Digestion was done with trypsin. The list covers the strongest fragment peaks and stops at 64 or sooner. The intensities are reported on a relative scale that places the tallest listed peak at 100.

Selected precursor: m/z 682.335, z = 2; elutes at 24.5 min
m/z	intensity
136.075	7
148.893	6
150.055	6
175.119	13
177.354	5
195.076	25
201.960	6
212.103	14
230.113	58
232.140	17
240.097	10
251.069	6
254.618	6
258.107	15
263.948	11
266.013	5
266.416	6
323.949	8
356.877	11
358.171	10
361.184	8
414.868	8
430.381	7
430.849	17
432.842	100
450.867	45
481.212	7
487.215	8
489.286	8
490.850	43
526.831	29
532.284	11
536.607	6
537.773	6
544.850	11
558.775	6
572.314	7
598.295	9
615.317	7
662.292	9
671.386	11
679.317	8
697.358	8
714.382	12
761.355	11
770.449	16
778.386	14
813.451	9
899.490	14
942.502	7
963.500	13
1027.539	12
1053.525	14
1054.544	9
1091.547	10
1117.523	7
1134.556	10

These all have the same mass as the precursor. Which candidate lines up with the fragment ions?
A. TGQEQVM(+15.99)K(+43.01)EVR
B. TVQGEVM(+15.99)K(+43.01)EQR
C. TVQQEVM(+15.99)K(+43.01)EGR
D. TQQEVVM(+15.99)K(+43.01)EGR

(D)

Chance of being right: 90%
What each peak is: 175.119 -> y(1), 212.103 -> b(2)-H2O, 230.113 -> b(2), 232.140 -> y(2), 358.171 -> b(3), 361.184 -> y(3), 487.215 -> b(4), 532.284 -> y(4), 558.775 -> y(9)-H2O++, 615.317 -> y(5)-CH4SO, 662.292 -> y(5)-NH3, 679.317 -> y(5), 761.355 -> y(6)-NH3, 778.386 -> y(6), 942.502 -> y(8)-CH4SO, 1117.523 -> y(9)-NH3, 1134.556 -> y(9)